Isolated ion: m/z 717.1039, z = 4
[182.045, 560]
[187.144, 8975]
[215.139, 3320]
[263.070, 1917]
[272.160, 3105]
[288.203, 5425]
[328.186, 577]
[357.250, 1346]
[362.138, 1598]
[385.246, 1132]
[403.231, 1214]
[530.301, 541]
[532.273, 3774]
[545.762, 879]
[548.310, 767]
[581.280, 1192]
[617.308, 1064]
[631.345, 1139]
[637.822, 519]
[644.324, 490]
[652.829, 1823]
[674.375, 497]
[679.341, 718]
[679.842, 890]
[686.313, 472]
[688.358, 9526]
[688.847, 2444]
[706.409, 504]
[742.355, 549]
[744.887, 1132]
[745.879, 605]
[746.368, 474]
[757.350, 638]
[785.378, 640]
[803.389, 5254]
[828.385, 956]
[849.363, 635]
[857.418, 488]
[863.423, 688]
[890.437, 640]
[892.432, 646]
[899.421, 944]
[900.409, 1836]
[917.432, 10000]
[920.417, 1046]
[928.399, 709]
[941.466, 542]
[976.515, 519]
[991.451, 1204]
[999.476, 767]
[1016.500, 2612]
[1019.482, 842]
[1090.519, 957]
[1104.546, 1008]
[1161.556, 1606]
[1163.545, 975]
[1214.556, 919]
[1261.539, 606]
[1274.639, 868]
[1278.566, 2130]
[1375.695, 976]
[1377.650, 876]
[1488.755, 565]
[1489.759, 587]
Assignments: 187.144 [a2], 215.139 [b2], 263.070 [DM(ox) internal], 272.160 [b3], 288.203 [y2], 328.186 [LVD internal], 357.250 [a4], 362.138 [VDM(ox) internal], 385.246 [b4], 403.231 [y3], 530.301 [b5-H2O], 532.273 [y4], 548.310 [b5], 617.308 [b11++], 631.345 [y5], 644.324 [b12-NH3++], 652.829 [b12++], 679.341 [b13-H2O++], 679.842 [b13-NH3++], 688.358 [y6], 744.887 [b14++], 785.378 [y7-H2O], 803.389 [y7], 899.421 [y8-H2O], 900.409 [y8-NH3], 917.432 [y8], 976.515 [b9], 999.476 [y9-NH3], 1016.500 [y9], 1163.545 [y10], 1261.539 [y11-NH3], 1278.566 [y11], 1375.695 [b13], 1377.650 [y12], 1488.755 [b14], 1489.759 [b14 isotope]
Matches:
* TLGLYGKDQQEAALVDM(ox)VNDGVEDLR (99%)
Modified residues: oxidation on M17
Error: +0.1 ppm
Explained intensity: 78%
Cleavages seen: 19 of 25
Protein: Glutathione S-transferase P (GSTP1, P09211)
Position in protein: 76-101
Protein's organism: Homo sapiens
Precursor neutral mass: 2864.386 Da

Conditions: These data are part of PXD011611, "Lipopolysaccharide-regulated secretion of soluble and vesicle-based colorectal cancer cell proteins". Taxon: Homo sapiens. Recorded for this sample: health: colorectal cancer. For digestion, trypsin was used. Acquired on Q Exactive with HCD.